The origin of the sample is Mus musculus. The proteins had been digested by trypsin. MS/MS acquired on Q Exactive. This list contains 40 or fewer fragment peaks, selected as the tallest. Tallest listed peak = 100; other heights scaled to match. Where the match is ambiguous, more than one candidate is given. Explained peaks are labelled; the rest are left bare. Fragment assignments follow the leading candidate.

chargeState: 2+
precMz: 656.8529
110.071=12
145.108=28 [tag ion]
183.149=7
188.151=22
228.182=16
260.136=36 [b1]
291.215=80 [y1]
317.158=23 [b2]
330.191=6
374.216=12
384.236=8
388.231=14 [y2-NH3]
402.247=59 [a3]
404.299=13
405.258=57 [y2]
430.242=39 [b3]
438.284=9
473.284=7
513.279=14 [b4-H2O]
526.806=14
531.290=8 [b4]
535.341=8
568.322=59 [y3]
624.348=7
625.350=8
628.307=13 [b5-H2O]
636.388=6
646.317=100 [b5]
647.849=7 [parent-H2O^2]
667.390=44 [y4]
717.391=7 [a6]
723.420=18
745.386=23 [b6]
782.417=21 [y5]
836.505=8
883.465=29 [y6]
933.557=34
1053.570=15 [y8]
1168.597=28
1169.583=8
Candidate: (itraq4)-DGLTDVYNK(itraq4), probability 0.99
PTMs: an iTRAQ 4-plex tag on the N-terminus and an iTRAQ 4-plex tag on K9
Elemental formula: C52[13C]6H93N13[15N]2O19
Theoretical neutral mass: 1311.6914 Da
Precursor error: -0.1 ppm
Matched intensity: 73%
Organism: Mus musculus